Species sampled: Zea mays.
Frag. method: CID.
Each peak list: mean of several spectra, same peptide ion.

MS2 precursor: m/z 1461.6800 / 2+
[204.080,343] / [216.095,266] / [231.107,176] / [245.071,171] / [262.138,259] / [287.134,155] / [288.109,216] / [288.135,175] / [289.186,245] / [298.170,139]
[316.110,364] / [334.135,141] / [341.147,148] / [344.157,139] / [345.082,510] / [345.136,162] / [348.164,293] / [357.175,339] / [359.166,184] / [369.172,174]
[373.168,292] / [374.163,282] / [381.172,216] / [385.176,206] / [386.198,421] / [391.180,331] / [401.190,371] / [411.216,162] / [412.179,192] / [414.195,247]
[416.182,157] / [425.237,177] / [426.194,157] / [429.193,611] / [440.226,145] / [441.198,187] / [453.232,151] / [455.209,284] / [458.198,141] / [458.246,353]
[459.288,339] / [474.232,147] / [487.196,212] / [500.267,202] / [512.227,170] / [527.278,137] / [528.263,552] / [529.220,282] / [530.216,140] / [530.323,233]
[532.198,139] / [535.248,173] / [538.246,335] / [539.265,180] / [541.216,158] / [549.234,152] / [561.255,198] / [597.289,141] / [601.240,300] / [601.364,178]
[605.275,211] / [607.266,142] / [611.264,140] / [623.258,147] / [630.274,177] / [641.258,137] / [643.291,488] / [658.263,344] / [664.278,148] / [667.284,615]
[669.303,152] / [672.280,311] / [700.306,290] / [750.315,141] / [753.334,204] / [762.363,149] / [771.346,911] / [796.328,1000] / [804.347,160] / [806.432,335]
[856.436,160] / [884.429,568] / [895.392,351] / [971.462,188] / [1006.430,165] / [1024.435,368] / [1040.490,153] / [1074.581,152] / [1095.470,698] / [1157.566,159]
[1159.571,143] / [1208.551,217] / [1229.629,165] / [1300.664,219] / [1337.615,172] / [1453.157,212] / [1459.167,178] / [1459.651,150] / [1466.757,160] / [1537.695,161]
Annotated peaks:
mz,ion
262.14,y2
316.11,internal EDA
357.18,internal DGAI
373.17,y3-H2O
391.18,y3
429.19,b4
487.20,internal EVEE
500.27,a5
528.26,b5
538.25,y4
643.29,b6
667.28,y5
700.31,b7
753.33,b8-H2O
771.35,b8
796.33,y6
856.44,a9
884.43,b9
895.39,y7
971.46,b10
1006.43,y8-H2O
1024.44,y8
1095.47,y9
1208.55,y10
1453.16,parent-NH3++
1537.70,y13
Best candidate: IEDAVDGAISWLDSNQLAEVEEFEDK
Confidence in the match: 99%
Elemental formula: C127H192N30O49
Theoretical neutral mass: 2921.3454 Da
Source protein: Heat shock 70 kDa protein (HSP70, P11143)
Species: Zea mays
Stretches of unproven order: I1-A4, W11-D13, S14-Q16, D25-K26